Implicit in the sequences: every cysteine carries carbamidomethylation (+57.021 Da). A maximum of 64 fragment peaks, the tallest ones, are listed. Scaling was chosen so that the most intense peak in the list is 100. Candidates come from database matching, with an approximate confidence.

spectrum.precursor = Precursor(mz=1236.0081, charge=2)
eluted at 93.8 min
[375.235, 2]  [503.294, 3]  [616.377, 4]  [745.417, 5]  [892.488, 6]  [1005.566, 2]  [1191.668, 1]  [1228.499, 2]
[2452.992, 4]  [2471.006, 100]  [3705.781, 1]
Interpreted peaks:
375.235  y3 +SLR
503.294  y4 +Q
616.377  y5 +L
745.417  y6 +E
892.488  y7 +F
1005.566  y8 +L
2471.006  precursor
Call: SDDSDDDDDANDWLFELQSLR
Estimated probability: 90%
Modifications: none
Precursor mass error: -1.1 ppm
Matched intensity: 93%
Backbone bonds with an ion: 6 of 20
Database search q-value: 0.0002
Residues whose order the peaks leave open: S1-W13, S19-R21

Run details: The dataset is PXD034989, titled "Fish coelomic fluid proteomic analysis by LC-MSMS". Protein cleavage by trypsin. Instrument: timsTOF Pro.